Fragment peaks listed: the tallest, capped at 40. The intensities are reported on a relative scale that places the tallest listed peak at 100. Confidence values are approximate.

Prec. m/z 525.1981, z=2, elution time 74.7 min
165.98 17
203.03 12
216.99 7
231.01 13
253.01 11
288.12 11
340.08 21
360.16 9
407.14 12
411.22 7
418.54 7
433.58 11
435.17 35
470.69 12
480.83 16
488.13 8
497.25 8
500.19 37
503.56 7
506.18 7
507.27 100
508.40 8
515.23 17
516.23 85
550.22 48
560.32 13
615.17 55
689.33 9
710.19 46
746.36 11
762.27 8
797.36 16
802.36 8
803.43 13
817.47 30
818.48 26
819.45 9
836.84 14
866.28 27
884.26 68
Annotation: 165.98 y1; 253.01 y2; 340.08 y3; 500.19 y4; 615.17 y5; 762.27 y6; 216.99 b2; 288.12 b3; 435.17 b4; 550.22 b5; 710.19 b6; 797.36 b7; 884.26 b8; 866.28 b8-H2O; 407.14 a4; 516.23 prec-H2O++
Best match: TDAFDC(cam)SSF (high, 99%)
PTMs: carbamidomethylation on C6; Theoretical neutral mass: 1048.3808 Da; Backbone bonds with an ion: 7 of 8; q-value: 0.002; Protein's organism: Thermaerobacillus caldiproteolyticus; Cleavage: one end was not made by the enzyme

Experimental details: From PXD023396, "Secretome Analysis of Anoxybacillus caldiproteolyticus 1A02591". Material from Thermaerobacillus caldiproteolyticus was analysed. The sample: strain: 1A02591; material: culture supernatant (secretome); medium: casein medium (0.3% casein, 0.2% yeast extract, artificial seawater, pH 7.5); time: 12 h growth at 55°C; extract: TCA/acetone precipitated proteins, trypsin digest; genome: JAEILW000000000. Digested with trypsin. The instrument was LTQ Orbitrap Elite, and the fragmentation method was CID. Fragment m/z values are accurate only to about 0.5.